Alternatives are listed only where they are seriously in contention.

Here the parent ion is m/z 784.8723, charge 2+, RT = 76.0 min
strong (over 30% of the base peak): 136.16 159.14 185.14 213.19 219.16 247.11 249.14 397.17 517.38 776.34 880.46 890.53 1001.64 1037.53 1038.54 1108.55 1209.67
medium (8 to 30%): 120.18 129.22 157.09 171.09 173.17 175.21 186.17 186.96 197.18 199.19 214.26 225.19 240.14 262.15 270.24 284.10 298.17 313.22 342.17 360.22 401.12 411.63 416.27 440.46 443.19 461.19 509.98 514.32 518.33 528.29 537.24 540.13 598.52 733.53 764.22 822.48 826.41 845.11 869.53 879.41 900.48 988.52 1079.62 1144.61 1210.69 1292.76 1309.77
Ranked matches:
  DMLTAFNSGDVATAR	confident
Molecular formula: C65H105N19O24S
Monoisotopic mass: 1567.7301 Da
Share of listed intensity explained: 35%
Backbone bonds with an ion: 8 of 14
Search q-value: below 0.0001
Organism: Mycolicibacterium smegmatis
Neutral mass: 1567.730 Da
Explained peaks:
m/z 120.18: immonium F
m/z 157.09: y1-H2O
m/z 175.21: y1
m/z 219.16: a2
m/z 247.11: b2
m/z 342.17: b3-H2O
m/z 360.22: b3
m/z 443.19: b4-H2O
m/z 461.19: b4
m/z 514.32: b5-H2O
m/z 517.38: y5
m/z 518.33: y5 M+1
m/z 880.46: b8
m/z 890.53: y9
m/z 1037.53: y10
m/z 1038.54: y10 M+1
m/z 1108.55: y11
m/z 1209.67: y12
m/z 1210.69: y12 M+1

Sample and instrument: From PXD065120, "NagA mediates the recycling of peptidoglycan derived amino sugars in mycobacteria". The sample was sourced from Mycolicibacterium smegmatis. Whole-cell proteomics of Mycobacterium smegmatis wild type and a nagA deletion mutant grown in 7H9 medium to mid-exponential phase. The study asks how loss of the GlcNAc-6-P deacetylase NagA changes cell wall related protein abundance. Conditions of this sample: material: whole cells; medium: Middlebrook 7H9; time: mid-exponential phase (OD600 0.8); genotype: wild type. The peptides come from proteins digested with trypsin. The spectra were recorded on Orbitrap Fusion. Fragment m/z values are accurate only to about 0.5.